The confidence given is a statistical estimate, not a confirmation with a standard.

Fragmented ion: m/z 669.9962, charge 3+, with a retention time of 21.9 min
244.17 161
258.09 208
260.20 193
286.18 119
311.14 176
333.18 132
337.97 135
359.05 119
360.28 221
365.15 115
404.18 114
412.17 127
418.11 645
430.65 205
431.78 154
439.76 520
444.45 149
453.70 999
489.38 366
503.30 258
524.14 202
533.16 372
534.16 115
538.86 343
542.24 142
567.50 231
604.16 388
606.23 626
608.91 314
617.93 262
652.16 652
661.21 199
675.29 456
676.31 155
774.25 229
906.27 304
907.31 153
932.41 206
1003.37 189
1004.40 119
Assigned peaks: {"b3": 258.09, "y2": 260.20, "b4": 359.05, "y4": 418.11, "b9^2": 453.70, "b10^2": 503.30, "y5": 533.16, "y5 iso1": 534.16, "b11^2": 538.86, "b12^2": 567.50, "y6": 604.16, "b13-H2O^2": 608.91, "b13^2": 617.93, "y7": 675.29, "y7 iso1": 676.31, "y8": 774.25, "b9": 906.27, "b9 iso1": 907.31, "y10": 932.41, "y11": 1003.37, "y11 iso1": 1004.40}
Peptide: GEATDHGTHVAGTVAAN[+0.9840]GTIK
How sure: 95%
Molecular formula: C83H134N26O32; Precursor mass error: +0.5 ppm; Matched intensity: 58%; Backbone bonds with an ion: 12 of 20; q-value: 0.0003; Protein match: Minor extracellular protease Vpr (vpr, P29141); Residues: 228-248; Species: Bacillus subtilis; Observed mass: 2006.967 Da; Order not fixed by the main ion series: G1-A3, D5-H9, G18-T19, I20-K21

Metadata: In terms of species, the sample is from Bacillus subtilis subsp. subtilis NCIB 3610 = ATCC 6051 = DSM 10. Recorded for this sample: strain: NCIB 3610; material: pellicle biofilm cells; time: 28 h. Digestion was done with trypsin. MS/MS fragmentation: HCD. Fragment tolerance: 0.5 m/z.